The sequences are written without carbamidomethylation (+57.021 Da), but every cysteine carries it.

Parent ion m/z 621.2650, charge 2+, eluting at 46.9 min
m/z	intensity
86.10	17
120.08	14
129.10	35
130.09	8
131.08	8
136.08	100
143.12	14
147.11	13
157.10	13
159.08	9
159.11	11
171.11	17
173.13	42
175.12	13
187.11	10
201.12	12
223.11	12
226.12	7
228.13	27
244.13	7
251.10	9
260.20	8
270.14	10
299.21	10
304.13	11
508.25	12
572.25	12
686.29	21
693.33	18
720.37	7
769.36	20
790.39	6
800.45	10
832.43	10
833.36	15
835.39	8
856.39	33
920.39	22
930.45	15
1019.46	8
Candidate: GTYSFNSYM(+15.99)R (very strong, 99%)
Mods: oxidation on M9; Formula: C54H76N14O18S; Theoretical neutral mass: 1240.5183 Da; Precursor mass error: -2.3 ppm; Intensity explained: 42%; Bonds covered: 5 of 9; Protein's organism: Segatella baroniae; Stretches of unproven order: G1-T2, Y3-S4, S7-M9
Labelled peaks:
mz,ion
136.08,imm Y
856.39,y7-64
686.29,y5
769.36,y6-64
833.36,y6
120.08,imm F
175.12,y1
572.25,y4
508.25,y4-64
304.13,b3-18
159.08,b2
131.08,a2
1019.46,y8-64

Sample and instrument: Sample source (organism): Segatella baroniae B14. The sample: strain: B14; material: cells; medium: M2-B. The protease used was trypsin. Note that the data were acquired on Q Exactive HF with HCD fragmentation.